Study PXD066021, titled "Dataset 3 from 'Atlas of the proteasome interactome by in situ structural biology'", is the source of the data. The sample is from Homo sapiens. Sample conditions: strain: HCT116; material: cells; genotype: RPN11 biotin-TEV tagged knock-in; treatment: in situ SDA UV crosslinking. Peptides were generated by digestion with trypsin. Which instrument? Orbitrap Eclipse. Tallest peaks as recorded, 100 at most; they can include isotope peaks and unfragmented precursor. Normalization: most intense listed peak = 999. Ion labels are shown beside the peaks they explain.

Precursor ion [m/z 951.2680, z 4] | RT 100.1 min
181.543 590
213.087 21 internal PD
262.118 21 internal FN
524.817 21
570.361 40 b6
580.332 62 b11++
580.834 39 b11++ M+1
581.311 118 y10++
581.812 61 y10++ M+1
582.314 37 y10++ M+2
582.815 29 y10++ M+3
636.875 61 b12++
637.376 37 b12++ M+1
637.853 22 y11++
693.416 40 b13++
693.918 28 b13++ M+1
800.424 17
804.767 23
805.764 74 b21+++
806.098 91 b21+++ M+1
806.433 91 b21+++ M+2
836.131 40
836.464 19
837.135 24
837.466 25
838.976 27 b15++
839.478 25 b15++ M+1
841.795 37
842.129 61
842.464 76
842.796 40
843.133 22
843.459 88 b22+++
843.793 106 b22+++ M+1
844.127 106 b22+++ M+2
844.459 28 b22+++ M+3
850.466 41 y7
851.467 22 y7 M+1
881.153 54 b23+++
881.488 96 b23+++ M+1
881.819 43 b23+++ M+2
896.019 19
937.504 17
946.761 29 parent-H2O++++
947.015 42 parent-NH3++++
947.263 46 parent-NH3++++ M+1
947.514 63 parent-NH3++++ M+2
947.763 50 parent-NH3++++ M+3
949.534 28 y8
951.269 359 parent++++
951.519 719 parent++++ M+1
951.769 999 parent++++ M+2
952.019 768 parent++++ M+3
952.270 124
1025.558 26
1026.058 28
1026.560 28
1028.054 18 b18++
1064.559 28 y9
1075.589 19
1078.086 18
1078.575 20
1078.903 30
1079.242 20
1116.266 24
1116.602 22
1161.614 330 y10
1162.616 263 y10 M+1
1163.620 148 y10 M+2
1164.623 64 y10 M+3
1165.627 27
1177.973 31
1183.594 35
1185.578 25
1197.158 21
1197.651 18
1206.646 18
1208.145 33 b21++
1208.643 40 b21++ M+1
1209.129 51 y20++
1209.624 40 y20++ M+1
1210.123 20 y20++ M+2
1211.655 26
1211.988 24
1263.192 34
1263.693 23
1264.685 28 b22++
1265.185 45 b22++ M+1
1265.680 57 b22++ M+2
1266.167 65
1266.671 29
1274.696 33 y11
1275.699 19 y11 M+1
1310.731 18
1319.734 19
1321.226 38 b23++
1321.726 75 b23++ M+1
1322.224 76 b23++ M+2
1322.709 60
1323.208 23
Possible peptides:
1. VATGKLPINHQIIYQLQDVFNLLPDVSLQEFVK + a sodium ion in place of a proton (+21.982 Da) (site open) [0.90]
Measured neutral mass: 3801.043 Da